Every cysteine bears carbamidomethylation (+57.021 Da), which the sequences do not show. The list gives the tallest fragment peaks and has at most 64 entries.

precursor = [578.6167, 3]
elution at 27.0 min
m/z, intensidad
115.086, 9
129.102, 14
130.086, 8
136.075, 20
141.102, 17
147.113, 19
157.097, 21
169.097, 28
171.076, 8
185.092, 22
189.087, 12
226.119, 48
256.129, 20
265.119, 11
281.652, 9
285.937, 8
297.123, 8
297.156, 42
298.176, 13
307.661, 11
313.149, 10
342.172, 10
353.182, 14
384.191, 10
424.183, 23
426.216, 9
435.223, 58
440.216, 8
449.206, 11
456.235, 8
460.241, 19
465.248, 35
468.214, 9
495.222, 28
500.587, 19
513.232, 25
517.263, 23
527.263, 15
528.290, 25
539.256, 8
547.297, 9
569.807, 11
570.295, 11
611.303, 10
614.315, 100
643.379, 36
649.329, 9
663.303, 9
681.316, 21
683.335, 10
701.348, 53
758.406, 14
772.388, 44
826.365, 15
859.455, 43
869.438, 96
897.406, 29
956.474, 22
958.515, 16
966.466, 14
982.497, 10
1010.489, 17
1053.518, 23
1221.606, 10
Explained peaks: y(1) +K (147.113) | y(4) +PSE (460.241) | y(5) +G (517.263) | y(6) +P (614.315) | y(6)^2 (307.661) | y(7) +S (701.348) | y(8) +A (772.388) | y(9) +P (869.438) | y(9)^2 (435.223) | y(10) +S (956.474) | y(11) +P (1053.518) | y(11)^2 (527.263) | y(13) +PA (1221.606) | y(13)^2 (611.303) | b(5) (513.232) | b(7) +PA (681.316) | y(1)-H2O (129.102) | y(1)-NH3 (130.086) | y(7)-H2O (683.335) | y(7)-H2O^2 (342.172) | y(9)-H2O^2 (426.216) | b(4)-H2O (424.183) | b(5)-H2O (495.222) | b(7)-H2O (663.303) | a(2) (189.087) | int AP-CO (141.102) | int SP-CO (157.097) | int AP (169.097) | int SP (185.092) | int PQ (226.119) | int APS (256.129) | int PQA (297.156) | int SPQ (313.149) | int PAPS (353.182) | int SPQA (384.191) | int PSPAS (440.216) | int PQAPA (465.248)
Candidate: ESPQAPAPSPASPGPSEK
Probability correct: 99%
Mods: none
Chemical formula: C74H116N20O28
Calculated mass: 1732.8268 Da
Precursor mass error: +0.9 ppm
Matched intensity: 70%
Backbone bonds with an ion: 10 of 17
Species: Toxoplasma gondii
Neutral mass: 1732.828 Da
Order taken from the database: E1-A5, P6-A7, P15-E17

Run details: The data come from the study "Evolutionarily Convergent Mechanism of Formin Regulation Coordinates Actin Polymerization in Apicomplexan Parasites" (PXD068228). The sample originates from Toxoplasma gondii ME49. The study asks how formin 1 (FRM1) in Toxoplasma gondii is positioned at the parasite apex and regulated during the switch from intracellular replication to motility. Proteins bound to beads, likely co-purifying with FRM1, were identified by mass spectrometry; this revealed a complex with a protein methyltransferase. Experimental condition: strain: ME49; extract: in-gel tryptic digest. Cleaved with trypsin. Note that the instrument was Orbitrap Eclipse.